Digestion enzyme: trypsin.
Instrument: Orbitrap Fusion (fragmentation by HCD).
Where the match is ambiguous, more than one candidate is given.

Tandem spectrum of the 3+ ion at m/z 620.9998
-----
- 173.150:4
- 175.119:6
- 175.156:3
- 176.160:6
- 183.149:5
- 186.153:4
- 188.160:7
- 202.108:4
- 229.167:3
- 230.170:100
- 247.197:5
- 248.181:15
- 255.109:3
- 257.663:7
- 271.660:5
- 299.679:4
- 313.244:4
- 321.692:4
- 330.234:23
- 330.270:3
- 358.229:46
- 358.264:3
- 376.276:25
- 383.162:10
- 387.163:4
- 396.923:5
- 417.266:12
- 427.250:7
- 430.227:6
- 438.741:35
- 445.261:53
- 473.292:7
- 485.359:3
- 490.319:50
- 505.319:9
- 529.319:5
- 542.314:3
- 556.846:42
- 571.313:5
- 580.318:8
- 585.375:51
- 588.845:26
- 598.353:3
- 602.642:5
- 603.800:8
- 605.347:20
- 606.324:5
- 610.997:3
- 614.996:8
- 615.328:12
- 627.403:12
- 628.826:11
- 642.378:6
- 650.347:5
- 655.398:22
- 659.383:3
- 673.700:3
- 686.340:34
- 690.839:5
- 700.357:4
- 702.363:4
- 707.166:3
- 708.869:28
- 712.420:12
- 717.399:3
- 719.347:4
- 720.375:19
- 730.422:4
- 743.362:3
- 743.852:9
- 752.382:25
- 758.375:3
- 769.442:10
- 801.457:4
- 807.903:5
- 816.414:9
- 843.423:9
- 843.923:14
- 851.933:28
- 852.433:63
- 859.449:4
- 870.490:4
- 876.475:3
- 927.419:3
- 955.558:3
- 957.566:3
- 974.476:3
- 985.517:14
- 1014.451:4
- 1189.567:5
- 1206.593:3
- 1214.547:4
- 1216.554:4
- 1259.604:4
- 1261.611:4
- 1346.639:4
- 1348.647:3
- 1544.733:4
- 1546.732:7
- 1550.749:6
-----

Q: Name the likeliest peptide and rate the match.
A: [TMT6plex]-QSPIGGTDRDDNK[TMT6plex]
Posterior probability: 99%

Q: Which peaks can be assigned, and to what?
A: y1 = 376.276, y2 = 490.319, y3 = 605.347, y4 = 720.375, y5 = 876.475, y5 2+ = 438.741, y9 = 1206.593, y9 2+ = 603.800, y11 2+ = 708.869, y12 2+ = 752.382, b1 = 358.229, b2 = 445.261, b3 = 542.314, b4 = 655.398, b5 = 712.420, b6 = 769.442, b7 = 870.490, b8 = 985.517, b9 2+ = 571.313, b10 2+ = 628.826, b11 2+ = 686.340, b12 2+ = 743.362, y1-H2O = 358.264, y2-NH3 = 473.292, y4-H2O = 702.363, y5-NH3 = 859.449, y5-NH3 2+ = 430.227, y6-NH3 = 974.476, y9-NH3 = 1189.567, y11-NH3 2+ = 700.357, b2-H2O = 427.250, a1 = 330.234, a2 = 417.266, a4 = 627.403, precursor-H2O 3+ = 614.996, precursor-NH3 3+ = 615.328, DRD internal = 387.163, cleaved tag = 230.170